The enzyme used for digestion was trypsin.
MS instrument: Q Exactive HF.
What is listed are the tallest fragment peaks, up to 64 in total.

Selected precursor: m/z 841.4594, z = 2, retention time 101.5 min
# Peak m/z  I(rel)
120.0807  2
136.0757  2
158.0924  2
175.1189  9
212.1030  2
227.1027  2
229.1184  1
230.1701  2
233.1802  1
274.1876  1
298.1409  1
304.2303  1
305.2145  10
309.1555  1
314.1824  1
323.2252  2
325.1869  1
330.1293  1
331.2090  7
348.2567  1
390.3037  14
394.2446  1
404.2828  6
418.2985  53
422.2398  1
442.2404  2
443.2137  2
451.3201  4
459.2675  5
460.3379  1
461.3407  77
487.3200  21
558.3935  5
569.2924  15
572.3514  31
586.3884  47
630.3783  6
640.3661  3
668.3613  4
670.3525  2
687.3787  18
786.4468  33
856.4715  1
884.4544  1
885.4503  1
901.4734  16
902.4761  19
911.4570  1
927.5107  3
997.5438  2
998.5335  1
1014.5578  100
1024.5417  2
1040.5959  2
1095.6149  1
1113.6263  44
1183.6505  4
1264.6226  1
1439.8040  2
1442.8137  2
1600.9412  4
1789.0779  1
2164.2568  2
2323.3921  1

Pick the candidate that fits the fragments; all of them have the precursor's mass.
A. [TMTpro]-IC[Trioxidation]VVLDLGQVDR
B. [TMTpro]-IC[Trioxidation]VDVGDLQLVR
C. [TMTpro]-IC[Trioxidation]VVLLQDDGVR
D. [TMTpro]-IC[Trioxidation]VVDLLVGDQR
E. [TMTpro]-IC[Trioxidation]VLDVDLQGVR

E - [TMTpro]-IC[Trioxidation]VLDVDLQGVR. The counts of b and y ions that match are 8 for A, 8 for B, 9 for C, 8 for D and 14 for E.

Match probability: 0.90
Interpreted peaks: 1014.56 = y(9), 418.30 = b(1), 1113.63 = y(10), 786.45 = y(7), 572.35 = y(5), 687.38 = y(6), 901.47 = y(8), 569.29 = b(2), 390.30 = a(1), 305.21 = cleaved tag, 175.12 = y(1), 331.21 = y(3), 459.27 = y(4), 668.36 = b(3), 640.37 = a(3), 442.24 = y(4)-NH3, 443.21 = LDVD internal, 670.35 = y(6)-NH3, 158.09 = y(1)-NH3, 330.13 = DVD internal, 314.18 = y(3)-NH3, 1095.61 = y(10)-H2O, 1264.62 = y(11), 885.45 = y(8)-NH3 M+1, 274.19 = y(2), 884.45 = y(8)-NH3, 229.12 = LD internal